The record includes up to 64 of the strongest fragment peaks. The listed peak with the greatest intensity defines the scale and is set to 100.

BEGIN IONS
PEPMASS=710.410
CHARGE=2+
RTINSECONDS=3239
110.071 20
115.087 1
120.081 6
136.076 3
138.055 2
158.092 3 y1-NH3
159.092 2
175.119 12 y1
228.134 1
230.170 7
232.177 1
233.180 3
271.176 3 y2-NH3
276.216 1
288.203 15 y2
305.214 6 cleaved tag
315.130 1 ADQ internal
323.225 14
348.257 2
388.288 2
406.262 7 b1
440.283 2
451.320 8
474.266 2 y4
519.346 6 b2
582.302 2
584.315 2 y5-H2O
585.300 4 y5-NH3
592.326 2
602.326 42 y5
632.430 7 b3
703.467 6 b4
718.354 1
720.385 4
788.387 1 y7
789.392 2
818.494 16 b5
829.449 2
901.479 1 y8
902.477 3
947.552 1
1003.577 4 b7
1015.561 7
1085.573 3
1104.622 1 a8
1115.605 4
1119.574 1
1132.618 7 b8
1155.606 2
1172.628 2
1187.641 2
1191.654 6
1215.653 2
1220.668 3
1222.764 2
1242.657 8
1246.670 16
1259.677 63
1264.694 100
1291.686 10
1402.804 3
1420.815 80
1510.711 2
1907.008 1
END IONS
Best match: [+304.2071]-TLLADQGEIR
Estimated probability: 0.99
Calculated monoisotopic mass: 1418.8054 Da
Explained intensity: 26%
Backbone bonds with an ion: 9 of 9
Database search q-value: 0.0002
From protein: Metastasis-associated gene family, member 2 (Mta2, B2GV01)
Residues: 139-148
Protein's organism: Rattus norvegicus
Precursor neutral mass: 1418.805 Da
Residues whose order the peaks leave open: none

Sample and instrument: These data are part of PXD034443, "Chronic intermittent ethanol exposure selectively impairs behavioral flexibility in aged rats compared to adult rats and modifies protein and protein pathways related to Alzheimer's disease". Taxon: Rattus norvegicus. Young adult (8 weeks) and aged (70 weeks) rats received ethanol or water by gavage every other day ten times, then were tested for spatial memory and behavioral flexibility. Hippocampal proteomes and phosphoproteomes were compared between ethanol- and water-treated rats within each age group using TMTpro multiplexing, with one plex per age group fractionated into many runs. Sample details: material: hippocampus; time: young adult (8 weeks old at start); tmt mix: ethanol gavage and water gavage rats; fraction: 22. Proteolysis was carried out with trypsin. Acquisition was done on Q Exactive HF.